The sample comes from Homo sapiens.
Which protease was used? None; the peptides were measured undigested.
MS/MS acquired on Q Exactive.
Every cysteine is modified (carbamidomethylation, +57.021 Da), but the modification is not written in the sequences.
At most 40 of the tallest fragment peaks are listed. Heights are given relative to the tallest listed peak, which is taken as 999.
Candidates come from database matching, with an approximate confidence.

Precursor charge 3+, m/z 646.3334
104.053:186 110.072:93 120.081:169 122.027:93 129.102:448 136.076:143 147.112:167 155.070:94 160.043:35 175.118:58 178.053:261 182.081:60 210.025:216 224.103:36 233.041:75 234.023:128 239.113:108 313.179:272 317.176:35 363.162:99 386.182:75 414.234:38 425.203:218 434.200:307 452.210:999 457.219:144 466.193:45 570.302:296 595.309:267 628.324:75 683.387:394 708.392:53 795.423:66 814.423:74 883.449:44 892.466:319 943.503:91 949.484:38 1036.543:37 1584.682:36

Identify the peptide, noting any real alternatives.
THFAILMSSGPSIGIKDY (prob. 99%)

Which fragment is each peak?
104.053 = immonium M, 110.072 = immonium H, 120.081 = immonium F, 136.076 = immonium Y, 182.081 = y1, 239.113 = b2, 386.182 = b3, 414.234 = int GIKD, 425.203 = y3, 457.219 = b4, 570.302 = b5, 595.309 = y5, 683.387 = b6, 708.392 = y6, 795.423 = y7, 814.423 = b7, 883.449 = b8-H2O

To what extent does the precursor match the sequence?
Theoretical m/z = 646.3328, thus error = +1.0 ppm.

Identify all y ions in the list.
y1, y3, y5, y6 and y7.

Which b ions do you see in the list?
b2, b3, b4, b5, b6 and b7.

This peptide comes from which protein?
Adhesion G protein-coupled receptor L4 (ADGRL4, Q9HBW9), residues 407 to 424.